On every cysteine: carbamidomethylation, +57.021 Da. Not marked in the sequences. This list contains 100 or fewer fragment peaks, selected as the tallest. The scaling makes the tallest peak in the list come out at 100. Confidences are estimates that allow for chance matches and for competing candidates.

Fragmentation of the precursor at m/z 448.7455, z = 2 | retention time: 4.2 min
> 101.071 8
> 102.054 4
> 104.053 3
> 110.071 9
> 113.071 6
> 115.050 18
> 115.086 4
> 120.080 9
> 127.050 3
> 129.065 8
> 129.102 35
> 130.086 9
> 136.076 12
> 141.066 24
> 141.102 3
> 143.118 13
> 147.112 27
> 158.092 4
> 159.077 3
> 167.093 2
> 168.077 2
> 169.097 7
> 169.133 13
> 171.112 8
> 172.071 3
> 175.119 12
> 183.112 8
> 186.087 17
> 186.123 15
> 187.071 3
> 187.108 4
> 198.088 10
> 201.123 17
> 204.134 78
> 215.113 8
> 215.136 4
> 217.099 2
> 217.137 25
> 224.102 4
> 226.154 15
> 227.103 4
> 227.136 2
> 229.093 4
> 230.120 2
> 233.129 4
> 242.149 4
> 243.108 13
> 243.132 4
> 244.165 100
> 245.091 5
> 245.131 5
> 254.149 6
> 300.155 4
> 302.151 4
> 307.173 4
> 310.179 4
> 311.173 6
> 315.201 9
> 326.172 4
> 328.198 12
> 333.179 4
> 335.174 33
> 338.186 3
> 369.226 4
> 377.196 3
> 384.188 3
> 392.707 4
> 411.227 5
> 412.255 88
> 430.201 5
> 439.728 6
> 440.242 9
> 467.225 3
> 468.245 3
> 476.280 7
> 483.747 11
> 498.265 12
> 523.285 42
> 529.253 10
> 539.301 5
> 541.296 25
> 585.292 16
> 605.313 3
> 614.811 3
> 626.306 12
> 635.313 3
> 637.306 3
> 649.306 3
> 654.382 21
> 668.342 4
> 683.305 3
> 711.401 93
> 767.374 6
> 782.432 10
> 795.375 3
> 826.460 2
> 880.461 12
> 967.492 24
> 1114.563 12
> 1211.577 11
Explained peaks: 101.07 -> internal-GA-CO; 102.05 -> Imm-E; 115.05 -> b2; 129.07 -> internal-GA; 129.10 -> y1-H2O; 130.09 -> y1-NH3; 141.10 -> internal-PA-CO; 143.12 -> internal-GL-CO; 147.11 -> y1; 158.09 -> a3; 168.08 -> b3-H2O; 169.10 -> internal-PA; 171.11 -> internal-GL; 186.09 -> b3; 215.11 -> a4; 226.15 -> y2-H2O; 227.10 -> internal-EP; 227.14 -> y2-NH3; 242.15 -> internal-AGL; 243.11 -> b4; 243.13 -> internal-LE; 244.17 -> y2; 300.16 -> internal-GLE; 315.20 -> y3; 338.19 -> b5-H2O; 411.23 -> y9-H2O++; 412.26 -> y4; 467.23 -> b6-H2O; 523.29 -> y5-H2O; 541.30 -> y5; 635.31 -> b8-H2O; 654.38 -> y6; 711.40 -> y7; 782.43 -> y8
Peptide call: GGAGLEPAPK
Reliability: very high
Calculated mass: 895.4763 Da
Share of listed intensity explained: 52%
Residues whose order the peaks leave open: none

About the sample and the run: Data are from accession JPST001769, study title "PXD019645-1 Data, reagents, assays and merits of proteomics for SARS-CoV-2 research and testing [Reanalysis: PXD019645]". Enzyme used for proteolysis: trypsin. Instrument of acquisition: Orbitrap Fusion Lumos.